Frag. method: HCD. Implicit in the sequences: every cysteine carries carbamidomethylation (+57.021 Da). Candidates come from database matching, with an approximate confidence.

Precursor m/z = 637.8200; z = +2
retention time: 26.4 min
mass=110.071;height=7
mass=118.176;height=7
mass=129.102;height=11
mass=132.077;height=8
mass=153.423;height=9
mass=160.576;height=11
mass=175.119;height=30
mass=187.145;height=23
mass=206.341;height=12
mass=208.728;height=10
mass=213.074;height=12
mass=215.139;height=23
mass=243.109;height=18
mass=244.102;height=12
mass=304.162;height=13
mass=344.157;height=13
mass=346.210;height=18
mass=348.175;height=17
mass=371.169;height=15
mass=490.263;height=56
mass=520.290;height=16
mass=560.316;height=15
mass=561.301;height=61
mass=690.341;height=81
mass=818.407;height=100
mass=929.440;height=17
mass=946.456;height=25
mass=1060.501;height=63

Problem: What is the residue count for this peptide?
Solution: The peptide has 11 residues.

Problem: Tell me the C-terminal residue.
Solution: Arginine, symbol R.

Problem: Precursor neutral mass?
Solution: The m/z less the proton mass (1.00728), all multiplied by 2, is 1273.625 Da.

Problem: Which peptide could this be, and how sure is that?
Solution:
1. LTNQQEASVER - 0.99

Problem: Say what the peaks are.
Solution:
175.119	y(1)
304.162	y(2)
490.263	y(4)
561.301	y(5)
690.341	y(6)
818.407	y(7)
946.456	y(8)
1060.501	y(9)
215.139	b(2)
929.440	y(8)-NH3
187.145	a(2)
243.109	internal NQ
344.157	internal TNQ
371.169	internal NQQ

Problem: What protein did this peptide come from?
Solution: Dynactin subunit 1 (DCTN1, Q14203), residues 534 to 544.